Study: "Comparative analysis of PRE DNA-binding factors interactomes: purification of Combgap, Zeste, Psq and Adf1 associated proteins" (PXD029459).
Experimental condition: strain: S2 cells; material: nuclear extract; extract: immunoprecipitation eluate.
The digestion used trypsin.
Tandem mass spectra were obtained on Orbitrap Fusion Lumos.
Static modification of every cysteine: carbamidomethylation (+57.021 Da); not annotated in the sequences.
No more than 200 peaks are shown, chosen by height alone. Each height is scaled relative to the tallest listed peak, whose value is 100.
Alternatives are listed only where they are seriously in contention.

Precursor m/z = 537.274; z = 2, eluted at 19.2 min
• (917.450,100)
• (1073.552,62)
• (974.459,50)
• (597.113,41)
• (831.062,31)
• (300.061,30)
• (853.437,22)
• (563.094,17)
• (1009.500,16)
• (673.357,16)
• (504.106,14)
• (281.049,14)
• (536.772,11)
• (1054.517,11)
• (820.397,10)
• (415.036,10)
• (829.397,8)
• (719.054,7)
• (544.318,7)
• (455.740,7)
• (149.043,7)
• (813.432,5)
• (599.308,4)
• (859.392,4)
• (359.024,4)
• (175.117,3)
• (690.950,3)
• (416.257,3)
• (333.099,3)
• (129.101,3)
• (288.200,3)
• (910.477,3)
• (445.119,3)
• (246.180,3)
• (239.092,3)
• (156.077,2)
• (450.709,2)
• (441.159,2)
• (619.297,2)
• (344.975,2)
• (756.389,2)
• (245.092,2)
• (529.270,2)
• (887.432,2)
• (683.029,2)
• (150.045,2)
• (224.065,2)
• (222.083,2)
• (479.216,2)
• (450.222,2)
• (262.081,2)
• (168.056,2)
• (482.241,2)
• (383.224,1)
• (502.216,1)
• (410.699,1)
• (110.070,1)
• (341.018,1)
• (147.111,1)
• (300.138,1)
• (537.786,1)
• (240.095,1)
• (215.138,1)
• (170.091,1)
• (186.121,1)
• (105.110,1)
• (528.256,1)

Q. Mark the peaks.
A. y1 +R at 175.117 | y2 +L at 288.200 | y3 +Q at 416.257 | y4 +Q at 544.318 | y5 +E at 673.357 | y6 +M(ox) at 820.397 | y6++ at 410.699 | y7 +P at 917.450 | y8 +G at 974.459 | y6-CH4SO at 756.389 | y7-H2O++ at 450.222 | y7-NH3++ at 450.709 | y8-NH3++ at 479.216 | a2 at 129.101 | parent-H2O++ at 528.256

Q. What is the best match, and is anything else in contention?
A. VGPM(ox)EQQLR (99%)

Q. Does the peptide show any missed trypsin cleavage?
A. No site was missed.

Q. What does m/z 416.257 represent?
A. The peak at m/z 416.257 is assigned to y3, which represents the last 3 residues (QLR), charge 1+.